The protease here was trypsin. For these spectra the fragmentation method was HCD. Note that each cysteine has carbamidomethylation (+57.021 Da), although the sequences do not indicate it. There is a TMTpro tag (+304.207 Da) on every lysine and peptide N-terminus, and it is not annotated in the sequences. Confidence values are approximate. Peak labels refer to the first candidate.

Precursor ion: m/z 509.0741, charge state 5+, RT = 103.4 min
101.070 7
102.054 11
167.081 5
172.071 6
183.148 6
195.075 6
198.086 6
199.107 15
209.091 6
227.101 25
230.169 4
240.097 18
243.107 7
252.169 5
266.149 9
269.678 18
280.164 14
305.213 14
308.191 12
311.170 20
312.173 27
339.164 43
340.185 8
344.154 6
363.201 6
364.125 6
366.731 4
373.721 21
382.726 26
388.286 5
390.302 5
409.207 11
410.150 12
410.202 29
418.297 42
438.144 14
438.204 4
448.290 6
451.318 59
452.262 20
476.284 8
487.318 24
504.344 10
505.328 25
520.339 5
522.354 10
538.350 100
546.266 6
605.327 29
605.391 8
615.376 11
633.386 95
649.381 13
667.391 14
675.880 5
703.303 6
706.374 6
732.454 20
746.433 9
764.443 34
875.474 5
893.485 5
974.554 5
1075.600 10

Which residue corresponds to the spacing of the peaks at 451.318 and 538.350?
With a residue mass of 87.032, serine (S) matches the gap of 87.032.

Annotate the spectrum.
mz,ion
451.318,y1
538.350,y2
269.678,y2++
667.391,y3
764.443,y4
382.726,y4++
893.485,y5
418.297,b1
505.328,b2
633.386,b3
732.454,b4
974.554,b7
1075.600,b8
520.339,y2-H2O
649.381,y3-H2O
746.433,y4-H2O
373.721,y4-H2O++
875.474,y5-H2O
487.318,b2-H2O
615.376,b3-H2O
390.302,a1
605.391,a3
172.071,NG internal
199.107,TP internal
209.091,EP-H2O internal
227.101,EP internal
243.107,NGA internal
340.185,PIE internal
344.154,NGAT internal
364.125,PVS[Phospho] internal
703.303,PVS[Phospho]PIE internal
101.070,Imm-Q
102.054,Imm-E
305.213,whole tag

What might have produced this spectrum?
LSQVNGATPVS[Phospho]PIEPESK
Assignment confidence: very likely
Not ruled out: LSQVNGAT[Phospho]PVSPIEPESK [long shot]